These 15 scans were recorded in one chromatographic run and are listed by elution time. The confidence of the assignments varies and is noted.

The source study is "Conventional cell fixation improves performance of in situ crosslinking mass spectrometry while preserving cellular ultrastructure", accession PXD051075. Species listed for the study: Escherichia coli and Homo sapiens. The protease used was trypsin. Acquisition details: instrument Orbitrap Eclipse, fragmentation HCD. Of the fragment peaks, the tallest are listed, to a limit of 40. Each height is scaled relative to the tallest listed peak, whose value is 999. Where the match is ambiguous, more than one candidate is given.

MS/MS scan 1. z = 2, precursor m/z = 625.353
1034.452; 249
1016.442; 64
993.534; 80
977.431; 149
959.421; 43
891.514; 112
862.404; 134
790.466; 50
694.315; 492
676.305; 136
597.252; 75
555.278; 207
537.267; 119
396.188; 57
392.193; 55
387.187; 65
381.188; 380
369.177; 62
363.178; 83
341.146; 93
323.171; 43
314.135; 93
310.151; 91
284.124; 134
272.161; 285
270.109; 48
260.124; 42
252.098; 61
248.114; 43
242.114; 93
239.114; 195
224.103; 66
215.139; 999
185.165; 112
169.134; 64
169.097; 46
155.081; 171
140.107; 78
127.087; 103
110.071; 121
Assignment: STAVTTSSAK(prop)IK
Estimated confidence: very weak, 30%
Competing matches: STAVTTSSAKIK(prop) [very weak, 10%]
What each peak is, assuming the first: 242.11: b3-H2O | 260.12: b3 | 790.47: y7 | 891.51: y8

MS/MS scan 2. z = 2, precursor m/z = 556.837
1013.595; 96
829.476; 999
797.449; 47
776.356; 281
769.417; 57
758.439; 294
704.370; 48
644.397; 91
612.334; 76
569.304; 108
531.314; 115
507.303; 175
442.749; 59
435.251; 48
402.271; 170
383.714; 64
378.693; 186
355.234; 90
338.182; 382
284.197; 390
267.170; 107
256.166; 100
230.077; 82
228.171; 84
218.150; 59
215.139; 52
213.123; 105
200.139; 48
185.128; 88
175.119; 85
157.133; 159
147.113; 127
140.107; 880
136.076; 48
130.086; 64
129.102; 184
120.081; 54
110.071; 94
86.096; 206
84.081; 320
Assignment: VK(prop)ANLEK(prop)AK
Estimated confidence: strong, 90%
Competing matches: none
Formula: C50H89N13O15
Cleavages seen: 8 of 8
Protein match: Myosin-9 (MYH9, P35579)
What each peak is: 84.08: imm(K-NH3) | 86.10: imm(L/I) | 129.10: y1-H2O | 130.09: y1-NH3 | 147.11: y1 | 200.14: y2-H2O | 218.15: y2 | 228.17: internal-K(prop)A-CO | 256.17: internal-K(prop)A | 267.17: b2-NH3 | 284.20: b2 | 355.23: b3 | 402.27: y3 | 507.30: y8++ | 531.31: y4 | 644.40: y5 | 758.44: y6 | 829.48: y7 | 1013.60: y8

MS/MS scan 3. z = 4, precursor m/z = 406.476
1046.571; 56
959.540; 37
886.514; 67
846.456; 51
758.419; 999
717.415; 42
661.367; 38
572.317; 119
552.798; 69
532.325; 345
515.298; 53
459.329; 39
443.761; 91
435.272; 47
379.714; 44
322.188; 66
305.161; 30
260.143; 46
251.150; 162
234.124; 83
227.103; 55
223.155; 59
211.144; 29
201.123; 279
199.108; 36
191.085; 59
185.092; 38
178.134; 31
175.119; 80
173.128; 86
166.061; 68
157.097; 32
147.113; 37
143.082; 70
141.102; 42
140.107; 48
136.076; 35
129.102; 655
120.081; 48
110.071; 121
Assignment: DLLHPSLEEEK(prop)KK at M+1
Estimated confidence: weak, 45%
Competing matches: DLLHPSLEEEKK(prop)K at M+1 [very weak, 30%]
What each peak is, assuming the first: 110.07: imm(H) | 129.10: y1-H2O | 147.11: y1 | 157.10: internal-PS-CO | 185.09: internal-PS | 201.12: a2 | 223.16: internal-LH-CO | 251.15: internal-LH | 379.71: b7-H2O++ | 459.33: y3 | 572.32: y9++ | 717.42: y5 | 758.42: b7-H2O | 846.46: y6 | 959.54: y7 | 1046.57: y8

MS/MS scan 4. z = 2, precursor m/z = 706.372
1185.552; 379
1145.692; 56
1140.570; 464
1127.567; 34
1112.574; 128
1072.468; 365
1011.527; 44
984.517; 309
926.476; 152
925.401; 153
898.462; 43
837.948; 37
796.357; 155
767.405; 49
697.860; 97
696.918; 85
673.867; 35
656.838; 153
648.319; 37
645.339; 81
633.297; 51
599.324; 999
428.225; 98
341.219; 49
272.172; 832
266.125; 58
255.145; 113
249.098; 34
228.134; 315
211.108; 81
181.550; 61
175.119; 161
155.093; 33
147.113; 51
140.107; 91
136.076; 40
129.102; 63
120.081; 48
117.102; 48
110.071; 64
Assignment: VN(deam)GRPLEMIEPR
Estimated confidence: very strong, 99%
Competing matches: none
Formula: C60H102N18O19S
Cleavages seen: 7 of 11
Protein match: Small ribosomal subunit protein uS9 (RPS16, P62249)
What each peak is: 175.12: y1 | 255.15: y2-NH3 | 272.17: y2 | 428.23: b4 | 599.32: y10++ | 645.34: y5 | 648.32: y11-NH3++ | 656.84: y11++ | 697.86: precursor-NH3++ | 767.41: b7 | 984.52: y8 | 1011.53: b9 | 1112.57: a10 | 1140.57: b10

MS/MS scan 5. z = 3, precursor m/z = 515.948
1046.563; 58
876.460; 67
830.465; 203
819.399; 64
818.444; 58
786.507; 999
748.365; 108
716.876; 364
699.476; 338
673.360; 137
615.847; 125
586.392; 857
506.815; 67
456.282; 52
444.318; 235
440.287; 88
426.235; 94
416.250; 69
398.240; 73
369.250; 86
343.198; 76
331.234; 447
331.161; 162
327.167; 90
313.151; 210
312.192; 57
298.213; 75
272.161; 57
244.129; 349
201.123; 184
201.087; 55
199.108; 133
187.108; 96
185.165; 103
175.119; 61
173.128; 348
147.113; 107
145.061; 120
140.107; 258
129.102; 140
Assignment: LSDK(prop)GLKAELMER
Estimated confidence: strong, 90%
Competing matches: none
Formula: C66H116N18O22S
Cleavages seen: 7 of 12
Protein match: Heterogeneous nuclear ribonucleoprotein U (HNRNPU, Q00839)
What each peak is: 173.13: a2 | 175.12: y1 | 201.12: b2 | 615.85: y10++ | 673.36: y11++ | 716.88: y12++ | 748.37: y6 | 876.46: y7 | 1046.56: y9

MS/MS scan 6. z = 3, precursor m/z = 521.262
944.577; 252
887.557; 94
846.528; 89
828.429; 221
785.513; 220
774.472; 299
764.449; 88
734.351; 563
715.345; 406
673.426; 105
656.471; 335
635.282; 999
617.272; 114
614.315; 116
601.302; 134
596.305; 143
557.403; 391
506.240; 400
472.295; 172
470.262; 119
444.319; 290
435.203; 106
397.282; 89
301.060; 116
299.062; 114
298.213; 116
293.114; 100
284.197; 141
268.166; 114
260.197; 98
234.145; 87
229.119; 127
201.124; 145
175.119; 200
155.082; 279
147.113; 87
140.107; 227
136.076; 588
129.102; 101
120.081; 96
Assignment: VK(prop)EGMNIVEAMER
Estimated confidence: weak, 60%
Competing matches: none
What each peak is: 175.12: y1 | 201.12: internal-VE-CO | 229.12: internal-VE | 284.20: b2 | 435.20: y3 | 470.26: b4 | 506.24: y4 | 601.30: b5 | 617.27: y5-H2O | 635.28: y5 | 715.35: b6 | 734.35: y6 | 828.43: b7

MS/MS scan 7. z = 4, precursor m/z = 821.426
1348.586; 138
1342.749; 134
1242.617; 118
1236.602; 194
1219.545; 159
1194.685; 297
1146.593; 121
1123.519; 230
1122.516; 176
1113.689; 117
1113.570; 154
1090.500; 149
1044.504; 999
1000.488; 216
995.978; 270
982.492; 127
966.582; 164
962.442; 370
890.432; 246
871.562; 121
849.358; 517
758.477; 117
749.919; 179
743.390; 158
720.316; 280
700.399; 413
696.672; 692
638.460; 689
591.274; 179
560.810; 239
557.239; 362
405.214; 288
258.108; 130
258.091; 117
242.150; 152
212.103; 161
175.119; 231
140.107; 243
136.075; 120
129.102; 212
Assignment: KK(prop)LLVPC(cam)ALDPPNPNC(cam)YVC(cam)ASKPEVTVR at M+1
Estimated confidence: very weak, 25%
Competing matches: K(prop)KLLVPC(cam)ALDPPNPNC(cam)YVC(cam)ASKPEVTVR at M+1 [very weak, 15%]
What each peak is, assuming the first: 136.08: imm(Y) | 175.12: y1 | 212.10: internal-PN | 258.09: internal-PC(cam) | 557.24: internal-PC(cam)ALD | 638.46: b5 | 696.67: y18+++ | 700.40: y6 | 890.43: y15++ | 966.58: b8 | 995.98: y17++ | 1044.50: y18++ | 1146.59: y10 | 1194.69: b10

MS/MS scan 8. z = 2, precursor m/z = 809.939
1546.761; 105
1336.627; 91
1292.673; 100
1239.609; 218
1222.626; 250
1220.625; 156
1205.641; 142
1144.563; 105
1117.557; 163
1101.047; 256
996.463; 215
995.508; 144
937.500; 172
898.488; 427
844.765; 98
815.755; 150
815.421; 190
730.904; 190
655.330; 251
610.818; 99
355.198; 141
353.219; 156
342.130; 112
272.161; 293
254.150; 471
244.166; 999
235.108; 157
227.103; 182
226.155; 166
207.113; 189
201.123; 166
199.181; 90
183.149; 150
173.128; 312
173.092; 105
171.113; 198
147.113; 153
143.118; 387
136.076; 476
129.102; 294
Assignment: SAPELK(prop)TGISDVFAK
Estimated confidence: weak, 40%
Competing matches: none
What each peak is: 129.10: y1-H2O | 147.11: y1 | 201.12: y2-NH3 | 730.90: y13++ | 937.50: y9

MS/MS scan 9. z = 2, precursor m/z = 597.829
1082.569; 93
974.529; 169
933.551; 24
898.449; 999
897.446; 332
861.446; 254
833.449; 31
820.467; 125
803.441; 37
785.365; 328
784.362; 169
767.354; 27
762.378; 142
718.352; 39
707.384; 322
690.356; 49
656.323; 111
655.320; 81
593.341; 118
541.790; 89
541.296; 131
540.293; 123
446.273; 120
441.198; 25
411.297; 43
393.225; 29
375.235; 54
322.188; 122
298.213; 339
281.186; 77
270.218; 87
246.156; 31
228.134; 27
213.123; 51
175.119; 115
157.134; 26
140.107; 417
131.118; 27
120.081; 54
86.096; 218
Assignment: LK(prop)LEDFFAR
Estimated confidence: strong, 90%
Competing matches: none
Formula: C57H87N13O15
Cleavages seen: 7 of 8
Protein match: Glucose-6-phosphate 1-dehydrogenase (G6PD, P11413)
What each peak is: 86.10: imm(L/I) | 120.08: imm(F) | 175.12: y1 | 246.16: y2 | 270.22: a2 | 281.19: b2-NH3 | 298.21: b2 | 393.23: y3 | 411.30: b3 | 540.29: y4 | 655.32: y5 | 784.36: y6 | 897.45: y7

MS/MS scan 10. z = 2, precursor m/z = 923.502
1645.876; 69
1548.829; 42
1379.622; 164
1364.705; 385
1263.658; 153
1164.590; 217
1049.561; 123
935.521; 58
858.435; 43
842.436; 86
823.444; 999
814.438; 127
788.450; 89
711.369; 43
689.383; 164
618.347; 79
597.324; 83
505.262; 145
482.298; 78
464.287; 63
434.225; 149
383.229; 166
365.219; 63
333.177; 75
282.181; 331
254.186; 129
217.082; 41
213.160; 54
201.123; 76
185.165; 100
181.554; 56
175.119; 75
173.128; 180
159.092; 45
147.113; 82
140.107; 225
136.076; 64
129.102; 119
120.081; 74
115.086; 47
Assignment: TVPK(prop)TVDNFVALATGEK
Estimated confidence: strong, 90%
Competing matches: none
Formula: C83H136N20O27
Cleavages seen: 14 of 16
Protein match: Peptidyl-prolyl cis-trans isomerase B (PPIB, P23284)
What each peak is: 120.08: imm(F) | 129.10: y1-H2O | 147.11: y1 | 173.13: a2 | 201.12: b2 | 254.19: internal-PK(prop)-CO | 282.18: internal-PK(prop) | 333.18: y3 | 365.22: internal-PK(prop)T-H2O | 383.23: internal-PK(prop)T | 434.23: y4 | 464.29: b4-H2O | 482.30: b4 | 505.26: y5 | 597.32: internal-PK(prop)TVD | 618.35: y6 | 689.38: y7 | 711.37: internal-PK(prop)TVDN | 788.45: y8 | 814.44: y15-H2O++ | 823.44: y15++ | 935.52: y9 | 1049.56: y10 | 1164.59: y11 | 1263.66: y12 | 1364.71: y13 | 1548.83: y14 | 1645.88: y15

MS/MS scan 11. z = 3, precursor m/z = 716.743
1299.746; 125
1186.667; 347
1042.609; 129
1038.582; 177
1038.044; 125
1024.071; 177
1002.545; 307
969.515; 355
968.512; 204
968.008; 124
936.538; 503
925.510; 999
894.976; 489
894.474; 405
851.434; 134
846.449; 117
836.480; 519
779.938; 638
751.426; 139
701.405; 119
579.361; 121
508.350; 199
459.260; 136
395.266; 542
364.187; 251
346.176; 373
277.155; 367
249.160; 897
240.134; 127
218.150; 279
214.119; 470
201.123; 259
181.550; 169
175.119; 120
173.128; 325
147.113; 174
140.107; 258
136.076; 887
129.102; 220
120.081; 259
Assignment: LYSILGTTLK(prop)DEGKLLEAK
Estimated confidence: strong, 85%
Competing matches: none
Formula: C98H166N22O31
Cleavages seen: 10 of 18
Protein match: WD repeat-containing protein 1 (WDR1, O75083)
What each peak is: 129.10: y1-H2O | 136.08: imm(Y) | 147.11: y1 | 201.12: y2-NH3 | 218.15: y2 | 249.16: a2 | 277.16: b2 | 346.18: b3-H2O | 364.19: b3 | 459.26: b4-H2O | 751.43: y13++ | 779.94: y14++ | 836.48: y15++ | 936.54: y17++ | 1002.55: y9 | 1186.67: y10 | 1299.75: y11

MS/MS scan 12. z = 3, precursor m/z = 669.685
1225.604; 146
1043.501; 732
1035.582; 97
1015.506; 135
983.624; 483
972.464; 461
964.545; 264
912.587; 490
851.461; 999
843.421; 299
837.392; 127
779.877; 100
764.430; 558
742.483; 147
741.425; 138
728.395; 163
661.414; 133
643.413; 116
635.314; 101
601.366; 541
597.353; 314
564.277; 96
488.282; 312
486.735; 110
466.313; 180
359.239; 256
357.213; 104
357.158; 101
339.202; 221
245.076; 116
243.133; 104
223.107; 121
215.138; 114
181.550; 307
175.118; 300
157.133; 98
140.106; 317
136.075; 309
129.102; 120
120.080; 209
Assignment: RLPVMMDEALSYLEK(prop)R
Estimated confidence: strong, 90%
Competing matches: none
Formula: C88H147N23O26S2
Cleavages seen: 12 of 15
Protein match: Dolichyl-phosphate beta-glucosyltransferase (ALG5, Q9Y673)
What each peak is: 136.08: imm(Y) | 175.12: y1 | 215.14: internal-LE-CO | 243.13: internal-LE | 245.08: internal-DE | 359.24: y2 | 466.31: b4 | 486.74: b8++ | 488.28: y3 | 597.35: b5 | 601.37: y4 | 728.40: b6 | 764.43: y5 | 843.42: b7 | 851.46: y6 | 964.55: y7 | 972.46: b8 | 1015.51: a9 | 1035.58: y8 | 1043.50: b9 | 1225.60: b11-H2O

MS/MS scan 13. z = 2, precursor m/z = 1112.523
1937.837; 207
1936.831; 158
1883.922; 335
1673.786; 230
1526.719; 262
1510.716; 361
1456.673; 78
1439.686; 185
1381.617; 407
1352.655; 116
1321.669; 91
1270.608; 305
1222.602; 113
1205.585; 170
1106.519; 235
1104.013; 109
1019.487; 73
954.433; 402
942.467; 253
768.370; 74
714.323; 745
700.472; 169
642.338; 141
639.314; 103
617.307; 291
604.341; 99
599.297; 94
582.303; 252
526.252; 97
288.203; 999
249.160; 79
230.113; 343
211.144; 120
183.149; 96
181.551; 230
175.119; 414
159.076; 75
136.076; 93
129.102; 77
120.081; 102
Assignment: C(pyrocam)SVIRDSLLQDGEFSMDLR
Estimated confidence: very weak, 35%
Competing matches: none
What each peak is: 120.08: imm(F) | 175.12: y1 | 288.20: y2 | 599.30: b5 | 714.32: b6 | 768.37: y6 | 954.43: y8 | 1104.01: precursor-NH3++ | 1270.61: b11 | 1456.67: b13 | 1510.72: y13 | 1936.83: b17 | 1937.84: b17 iso1

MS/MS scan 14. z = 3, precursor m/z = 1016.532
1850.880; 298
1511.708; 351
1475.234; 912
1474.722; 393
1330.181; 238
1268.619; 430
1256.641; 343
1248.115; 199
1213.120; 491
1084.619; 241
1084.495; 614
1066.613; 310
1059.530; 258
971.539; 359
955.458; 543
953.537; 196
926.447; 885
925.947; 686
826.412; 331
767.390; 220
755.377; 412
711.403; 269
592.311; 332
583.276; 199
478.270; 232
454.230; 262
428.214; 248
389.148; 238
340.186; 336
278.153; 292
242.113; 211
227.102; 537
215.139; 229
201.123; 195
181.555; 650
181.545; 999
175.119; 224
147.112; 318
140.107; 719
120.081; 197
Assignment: ASTVK(prop)SVLELIPELNEK(prop)EEAYNSLMK
Estimated confidence: strong, 90%
Competing matches: none
Formula: C135H223N31O46S
Cleavages seen: 13 of 25
Protein match: Leucine-rich PPR motif-containing protein, mitochondrial (LRPPRC, P42704)
What each peak is: 147.11: y1 | 201.12: internal-TV | 227.10: internal-PE | 242.11: b3-H2O | 278.15: y2 | 340.19: internal-IPE | 428.21: internal-NEK(prop) | 454.23: internal-PELN | 478.27: y4 | 583.28: internal-PELNE | 592.31: y5 | 711.40: b7-H2O | 755.38: y6 | 767.39: internal-PELNEK(prop) | 826.41: y7 | 925.95: y15++ | 926.45: y15++ iso1 | 953.54: b9-H2O | 955.46: y8 | 971.54: b9 | 1066.61: b10-H2O | 1084.50: y9 | 1084.62: b10 | 1268.62: y10 | 1511.71: y12 | 1850.88: y15

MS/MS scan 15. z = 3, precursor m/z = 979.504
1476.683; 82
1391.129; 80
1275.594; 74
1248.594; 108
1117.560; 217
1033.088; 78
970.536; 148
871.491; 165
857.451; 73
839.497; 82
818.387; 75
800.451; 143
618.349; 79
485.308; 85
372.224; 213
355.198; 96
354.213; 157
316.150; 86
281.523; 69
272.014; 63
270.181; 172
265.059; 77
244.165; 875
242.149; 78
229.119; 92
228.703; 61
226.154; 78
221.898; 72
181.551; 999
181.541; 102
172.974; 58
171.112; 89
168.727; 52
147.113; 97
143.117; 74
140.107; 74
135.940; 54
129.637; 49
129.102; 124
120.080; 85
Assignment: AVVISGAGK(prop)MFTAGIDLMDMASDILQPK at M+1
Estimated confidence: weak, 40%
Competing matches: none
What each peak is: 120.08: imm(F) | 129.10: y1-H2O | 143.12: a2 | 147.11: y1 | 171.11: b2 | 226.15: y2-H2O | 229.12: internal-ID | 242.15: internal-GK(prop) | 244.17: y2 | 270.18: b3 | 316.15: internal-SDI | 354.21: y3-H2O | 355.20: y3-NH3 | 372.22: y3 | 485.31: y4 | 800.45: y7 | 839.50: b9 | 871.49: y8 | 970.54: b10 | 1117.56: y10 | 1248.59: y11